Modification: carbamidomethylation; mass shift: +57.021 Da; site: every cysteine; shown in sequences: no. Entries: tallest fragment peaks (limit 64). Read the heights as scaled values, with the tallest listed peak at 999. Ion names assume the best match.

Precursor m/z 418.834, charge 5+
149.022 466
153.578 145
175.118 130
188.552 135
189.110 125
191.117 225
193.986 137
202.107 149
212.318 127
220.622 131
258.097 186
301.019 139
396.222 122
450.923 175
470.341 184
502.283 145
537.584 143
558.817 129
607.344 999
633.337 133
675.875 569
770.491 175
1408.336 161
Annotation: 175.118 [y(1) +R], 502.283 [y(7)^2], 558.817 [y(8)^2 +L], 607.344 [y(9)^2 +P], 675.875 [y(10)^2 +H], 450.923 [y(10)^3]
Top hit: SAFALLHHPLLRPFWER - 0.90
Modified residues: none
Calculated mass: 2089.1374 Da
Matched intensity: 43%
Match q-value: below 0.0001
Protein match: Glutathionylspermidine synthase pre-ATP-grasp-like domain-containing protein (NITMOv2_4077, A0A0K2GHR0)
Residues: 298-314
Observed mass: 2089.134 Da

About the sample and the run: The origin of the sample is Nitrospira moscoviensis. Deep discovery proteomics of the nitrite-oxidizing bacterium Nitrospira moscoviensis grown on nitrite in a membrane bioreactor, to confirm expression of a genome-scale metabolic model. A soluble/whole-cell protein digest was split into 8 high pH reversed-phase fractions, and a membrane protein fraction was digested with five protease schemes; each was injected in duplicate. The sample: run type: fraction series; strain: M-1; genome: NZ_CP011801.1; material: cells; medium: NOB mineral salts medium with nitrite; setting: membrane bioreactor, steady state; extract: soluble protein fraction, high pH reversed-phase fractionated; fraction: high pH fraction 8. Cleaved with trypsin. Data acquired on Q Exactive.